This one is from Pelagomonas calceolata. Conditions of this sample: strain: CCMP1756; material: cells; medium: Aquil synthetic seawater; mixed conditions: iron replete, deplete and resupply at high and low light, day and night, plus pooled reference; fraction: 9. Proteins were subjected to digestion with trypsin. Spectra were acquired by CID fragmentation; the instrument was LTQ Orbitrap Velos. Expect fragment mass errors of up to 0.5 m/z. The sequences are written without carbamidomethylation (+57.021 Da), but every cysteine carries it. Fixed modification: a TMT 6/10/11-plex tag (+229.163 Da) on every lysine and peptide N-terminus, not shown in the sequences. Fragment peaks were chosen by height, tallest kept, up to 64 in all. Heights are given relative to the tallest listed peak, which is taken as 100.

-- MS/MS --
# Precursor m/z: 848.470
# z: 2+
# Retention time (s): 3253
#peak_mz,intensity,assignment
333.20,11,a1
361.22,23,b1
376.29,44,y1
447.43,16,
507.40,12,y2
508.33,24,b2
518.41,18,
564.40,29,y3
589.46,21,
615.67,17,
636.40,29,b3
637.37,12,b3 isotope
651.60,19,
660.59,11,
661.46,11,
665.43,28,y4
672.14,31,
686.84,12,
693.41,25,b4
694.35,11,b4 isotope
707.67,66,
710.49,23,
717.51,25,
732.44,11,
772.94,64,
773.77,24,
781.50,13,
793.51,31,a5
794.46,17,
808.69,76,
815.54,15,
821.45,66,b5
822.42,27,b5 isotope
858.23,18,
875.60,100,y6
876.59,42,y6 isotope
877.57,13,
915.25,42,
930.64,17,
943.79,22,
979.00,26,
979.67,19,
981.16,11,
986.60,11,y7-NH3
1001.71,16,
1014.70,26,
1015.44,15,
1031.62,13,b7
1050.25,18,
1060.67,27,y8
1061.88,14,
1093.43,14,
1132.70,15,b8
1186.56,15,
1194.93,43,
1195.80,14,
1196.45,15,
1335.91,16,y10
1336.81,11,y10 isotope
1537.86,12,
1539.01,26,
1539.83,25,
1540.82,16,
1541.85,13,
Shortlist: {"MFQGQPLTGMK": "99%"}
Modifications: only the fixed ones; Formula: C70[13C]8H128N16[15N]2O19S2; Monoisotopic mass: 1694.9254 Da; Share of listed intensity explained: 39%; Backbone bonds with an ion: 9 of 10; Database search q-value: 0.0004; Residues the ladder does not order: P6-L7